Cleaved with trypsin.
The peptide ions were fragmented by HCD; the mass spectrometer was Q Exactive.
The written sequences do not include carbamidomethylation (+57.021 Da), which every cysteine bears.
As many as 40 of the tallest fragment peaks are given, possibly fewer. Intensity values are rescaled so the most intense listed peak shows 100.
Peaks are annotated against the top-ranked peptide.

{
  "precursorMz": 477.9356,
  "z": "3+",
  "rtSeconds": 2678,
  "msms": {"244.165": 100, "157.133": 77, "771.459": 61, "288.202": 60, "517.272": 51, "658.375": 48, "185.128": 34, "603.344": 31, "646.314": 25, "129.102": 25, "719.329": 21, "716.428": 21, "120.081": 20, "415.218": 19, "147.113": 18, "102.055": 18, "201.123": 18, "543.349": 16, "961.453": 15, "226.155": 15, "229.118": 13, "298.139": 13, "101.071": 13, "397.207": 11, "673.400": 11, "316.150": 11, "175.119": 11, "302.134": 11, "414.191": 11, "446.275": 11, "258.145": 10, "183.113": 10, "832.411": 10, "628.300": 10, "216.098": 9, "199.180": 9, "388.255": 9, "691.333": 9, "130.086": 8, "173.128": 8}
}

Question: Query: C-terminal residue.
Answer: Arginine, i.e. R.

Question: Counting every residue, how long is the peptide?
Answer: The peptide has 13 residues.

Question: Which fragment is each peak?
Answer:
175.119  y_1
288.202  y_2
517.272  y_5
646.314  y_6
446.275  b_4
673.400  b_6
628.300  y_6-H2O
102.055  immonium E
120.081  immonium F

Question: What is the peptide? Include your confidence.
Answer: GKFLINLEGGDIR - 0.95
Probably co-isolated: IDSLSAQLSQLQK (3+, m/z 477.60): y_1 147.113, b_2 229.118, b_3 316.150, y_3 388.255, y_5 603.344, y_6 716.428